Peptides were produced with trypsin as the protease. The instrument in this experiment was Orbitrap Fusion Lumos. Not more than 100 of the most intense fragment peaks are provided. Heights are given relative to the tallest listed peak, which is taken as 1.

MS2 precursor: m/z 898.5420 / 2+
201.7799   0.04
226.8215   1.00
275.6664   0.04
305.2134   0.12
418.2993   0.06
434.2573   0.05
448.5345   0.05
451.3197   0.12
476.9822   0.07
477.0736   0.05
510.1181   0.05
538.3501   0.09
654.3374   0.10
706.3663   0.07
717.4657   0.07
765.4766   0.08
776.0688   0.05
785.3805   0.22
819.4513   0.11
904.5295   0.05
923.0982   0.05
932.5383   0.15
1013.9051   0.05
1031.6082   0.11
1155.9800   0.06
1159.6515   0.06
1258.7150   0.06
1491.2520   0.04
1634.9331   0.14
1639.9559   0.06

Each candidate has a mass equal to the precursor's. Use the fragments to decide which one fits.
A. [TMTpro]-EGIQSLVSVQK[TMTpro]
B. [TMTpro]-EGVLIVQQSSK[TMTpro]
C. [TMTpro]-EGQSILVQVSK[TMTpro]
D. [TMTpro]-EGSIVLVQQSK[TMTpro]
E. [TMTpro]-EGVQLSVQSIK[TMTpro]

[TMTpro]-EGQSILVQVSK[TMTpro], candidate C. Compare the matched b and y ions: 6 for A, 4 for B, 10 for C, 4 for D and 2 for E.

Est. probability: 99%
What each peak is:
b6	932.5383
y1	451.3197
intact tag	305.2134
b5	819.4513
b7	1031.6082
y2	538.3501
y4	765.4766
b4	706.3663
b8	1159.6515
b9	1258.7150
b1	434.2573